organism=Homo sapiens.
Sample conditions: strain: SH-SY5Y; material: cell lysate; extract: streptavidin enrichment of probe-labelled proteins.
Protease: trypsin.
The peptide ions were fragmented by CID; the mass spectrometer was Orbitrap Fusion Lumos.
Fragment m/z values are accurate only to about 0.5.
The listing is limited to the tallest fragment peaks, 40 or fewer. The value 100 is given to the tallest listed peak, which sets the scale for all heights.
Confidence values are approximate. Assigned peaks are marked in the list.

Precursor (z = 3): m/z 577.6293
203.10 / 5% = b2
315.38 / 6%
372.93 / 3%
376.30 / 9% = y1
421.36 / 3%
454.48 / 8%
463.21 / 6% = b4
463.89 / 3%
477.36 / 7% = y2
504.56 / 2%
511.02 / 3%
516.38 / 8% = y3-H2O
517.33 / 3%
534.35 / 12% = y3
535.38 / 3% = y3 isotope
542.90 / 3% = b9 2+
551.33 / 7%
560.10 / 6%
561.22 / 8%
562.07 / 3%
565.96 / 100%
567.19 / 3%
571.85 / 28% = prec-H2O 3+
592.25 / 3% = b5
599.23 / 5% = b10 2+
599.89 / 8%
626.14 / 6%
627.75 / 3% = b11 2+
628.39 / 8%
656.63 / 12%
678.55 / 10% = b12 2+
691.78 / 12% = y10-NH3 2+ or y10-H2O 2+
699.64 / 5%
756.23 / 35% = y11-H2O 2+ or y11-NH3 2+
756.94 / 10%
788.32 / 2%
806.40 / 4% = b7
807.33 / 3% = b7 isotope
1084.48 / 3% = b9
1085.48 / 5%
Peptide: TTEMETIYDLGTK(tmt)
Match probability: 0.99
Could also be: -
Molecular formula: C72[13C]4H124N15[15N]O27S
Monoisotopic mass: 1729.8647 Da
Precursor mass error: +0.8 ppm
Protein's organism: Homo sapiens
Measured neutral mass: 1729.866 Da
Order not shown by the fragments: E3-M4, T6-I7, Y8-D9